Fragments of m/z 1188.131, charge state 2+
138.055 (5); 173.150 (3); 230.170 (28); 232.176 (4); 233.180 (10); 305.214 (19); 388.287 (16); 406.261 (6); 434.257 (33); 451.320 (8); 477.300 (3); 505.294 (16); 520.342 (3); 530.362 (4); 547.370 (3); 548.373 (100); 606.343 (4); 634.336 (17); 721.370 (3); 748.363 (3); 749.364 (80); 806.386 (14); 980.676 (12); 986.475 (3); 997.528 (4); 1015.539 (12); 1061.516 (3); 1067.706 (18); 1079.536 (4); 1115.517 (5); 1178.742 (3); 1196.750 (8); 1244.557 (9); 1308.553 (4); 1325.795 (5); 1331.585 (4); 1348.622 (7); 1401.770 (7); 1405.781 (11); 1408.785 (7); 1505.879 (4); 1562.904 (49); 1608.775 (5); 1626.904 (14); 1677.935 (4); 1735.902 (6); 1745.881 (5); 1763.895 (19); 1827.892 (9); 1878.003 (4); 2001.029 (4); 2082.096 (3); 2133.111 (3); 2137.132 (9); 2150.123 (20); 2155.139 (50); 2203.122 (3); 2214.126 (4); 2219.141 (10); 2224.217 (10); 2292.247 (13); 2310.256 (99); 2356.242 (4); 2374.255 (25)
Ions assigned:
* 451.320 = y1 +K(tmtpro)
* 548.373 = y2 +P
* 980.676 = y3 +K(tmtpro)
* 1067.706 = y4 +S
* 1196.750 = y5 +E
* 1325.795 = y6 +E
* 1626.904 = y9 +GPM(ox)
* 434.257 = b1 +(tmtpro)-E
* 505.294 = b2 +A
* 634.336 = b3 +E
* 749.364 = b4 +D
* 806.386 = b5 +G
* 1308.553 = b9
* 1827.892 = b11 +SK(tmtpro)
* 530.362 = y2-H2O
* 1178.742 = y5-H2O
* 1505.879 = y8-CH4SO
* 1562.904 = y9-CH4SO
* 1677.935 = y10-CH4SO
* 1878.003 = y12-CH4SO
* 986.475 = b7-CH4SO
* 1115.517 = b8-CH4SO
* 1244.557 = b9-CH4SO
* 1331.585 = b10-CH4SO
* 1763.895 = b11-CH4SO
* 406.261 = a1
* 477.300 = a2
* 606.343 = a3
* 721.370 = a4
* 305.214 = intact tag
Candidate sequences:
1) (tmtpro)-EAEDGPM(ox)EESK(tmtpro)PK(tmtpro) | 90%
2) (tmtpro)-EAEDGP(ox)MEESK(tmtpro)PK(tmtpro) | 10%
Localization is not certain.
Molecular formula: C83[13C]21H170N18[15N]6O35S; Theoretical neutral mass: 2374.2508 Da; Matched intensity: 54%; Bonds covered: 11 of 12; Protein: Troponin T, cardiac muscle (TNNT2, P45379); Position in protein: 64-76; Organism: Homo sapiens; Residues the ladder does not order: P6-M7

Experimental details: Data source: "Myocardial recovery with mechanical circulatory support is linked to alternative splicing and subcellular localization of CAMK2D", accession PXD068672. Sample species: Homo sapiens. Proteins were cut into peptides with trypsin. MS used: Q Exactive HF-X. Where isotope peaks gave a fragment's charge, it was converted to its singly charged m/z.